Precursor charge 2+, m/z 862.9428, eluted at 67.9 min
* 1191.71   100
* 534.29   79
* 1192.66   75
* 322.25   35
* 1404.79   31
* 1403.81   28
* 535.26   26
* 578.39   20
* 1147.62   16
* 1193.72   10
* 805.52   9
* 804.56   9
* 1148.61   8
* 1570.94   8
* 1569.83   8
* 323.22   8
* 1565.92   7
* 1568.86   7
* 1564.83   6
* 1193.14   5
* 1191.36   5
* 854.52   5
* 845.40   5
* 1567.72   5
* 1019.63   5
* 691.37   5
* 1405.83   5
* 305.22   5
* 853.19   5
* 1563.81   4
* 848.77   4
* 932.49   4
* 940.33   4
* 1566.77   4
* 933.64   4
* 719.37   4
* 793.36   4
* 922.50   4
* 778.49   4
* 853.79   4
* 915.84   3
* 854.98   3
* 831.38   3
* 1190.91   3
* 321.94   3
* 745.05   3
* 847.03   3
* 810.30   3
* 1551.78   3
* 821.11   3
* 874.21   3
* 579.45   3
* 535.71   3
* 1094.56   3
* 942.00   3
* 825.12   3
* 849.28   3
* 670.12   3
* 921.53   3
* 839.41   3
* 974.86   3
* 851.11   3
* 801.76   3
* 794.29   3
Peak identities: 1191.71: b9, 534.29: y4, 1192.66: b9 isotope, 322.25: y2, 1404.79: b11 isotope, 1403.81: b11, 535.26: y4 isotope, 578.39: b3, 1147.62: y10, 804.56: b5, 1148.61: y10 isotope, 1019.63: b7, 691.37: b4, 305.22: y2-NH3, 932.49: b6, 793.36: y7, 579.45: b3 isotope, 921.53: y8
Proposed sequence: [TMTpro]-SADLIQSGDPDFR
Est. probability: 99%
Precursor mass error: +0.5 ppm
Intensity explained: 69%
Bond coverage: 7 of 12
Neutral mass: 1723.871 Da
Residues the ladder does not order: S1-D3, G8-D9, P10-D11, F12-R13

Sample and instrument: Source species: Macaca mulatta. Recorded for this sample: run type: fraction series; material: seminal fluid; mixed conditions: pre-THC, moderate THC, heavy THC and post-discontinuation samples plus pooled reference. Cleavage enzyme: trypsin. MS used: Orbitrap Fusion. MS2 resolution: low (0.5 m/z tolerance).